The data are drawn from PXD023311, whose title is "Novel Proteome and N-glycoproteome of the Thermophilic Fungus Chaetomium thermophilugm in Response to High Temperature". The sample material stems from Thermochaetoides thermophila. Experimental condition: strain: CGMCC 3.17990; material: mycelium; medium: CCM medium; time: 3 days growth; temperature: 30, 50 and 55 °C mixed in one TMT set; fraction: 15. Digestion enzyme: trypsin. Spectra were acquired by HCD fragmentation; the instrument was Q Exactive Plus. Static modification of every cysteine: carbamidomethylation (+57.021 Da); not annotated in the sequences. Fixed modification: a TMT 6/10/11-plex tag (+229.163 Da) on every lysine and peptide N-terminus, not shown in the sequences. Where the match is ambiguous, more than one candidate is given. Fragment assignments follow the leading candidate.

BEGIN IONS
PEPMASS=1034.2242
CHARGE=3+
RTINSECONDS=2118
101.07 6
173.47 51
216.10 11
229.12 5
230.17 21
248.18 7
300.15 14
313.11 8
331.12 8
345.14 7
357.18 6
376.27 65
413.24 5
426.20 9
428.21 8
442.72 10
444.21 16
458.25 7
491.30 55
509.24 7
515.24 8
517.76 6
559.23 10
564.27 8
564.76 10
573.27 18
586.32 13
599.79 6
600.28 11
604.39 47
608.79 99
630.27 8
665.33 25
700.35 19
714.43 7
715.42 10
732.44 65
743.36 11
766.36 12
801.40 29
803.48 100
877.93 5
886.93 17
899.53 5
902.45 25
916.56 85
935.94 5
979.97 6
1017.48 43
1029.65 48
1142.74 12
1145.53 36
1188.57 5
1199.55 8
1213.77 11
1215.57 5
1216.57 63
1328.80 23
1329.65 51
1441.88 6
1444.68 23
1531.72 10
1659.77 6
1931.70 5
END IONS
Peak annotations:
y1: 376.27
y2: 491.30
y3: 604.39
y4: 732.44
y5: 803.48
y6: 916.56
y7: 1029.65
y8: 1142.74
y9: 1213.77
y10: 1328.80
y11: 1441.88
b2: 458.25
b3: 586.32
b4: 700.35
b5: 801.40
b6: 902.45
b7: 1017.48
b8: 1145.53
b9: 1216.57
b10: 1329.65
b11: 1444.68
b12: 1531.72
b13: 1659.77
y4-H2O: 714.43
y4-NH3: 715.42
y6-NH3: 899.53
b9-NH3: 1199.55
a9: 1188.57
int(NT): 216.10
int(ID): 229.12
int(AID): 300.15
int(DSQ-H2O): 313.11
int(DSQ): 331.12
int(TDQ): 345.14
int(QID): 357.18
int(IDAL): 413.24
int(DQAI): 428.21
int(IDSQ): 444.21
immonium Q: 101.07
whole tag: 230.17
Assignment: NNQNTTDQAIDSQIDALILAQLDK
Match probability: 0.99
Alternative assignments: none
Modified residues: only the fixed ones; Formula: C126[13C]8H224N34[15N]2O47; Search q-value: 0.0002; Protein: Uncharacterized protein (CTHT_0011900, G0S106); Taxon: Chaetomium thermophilum; Residues whose order the peaks leave open: N1-N2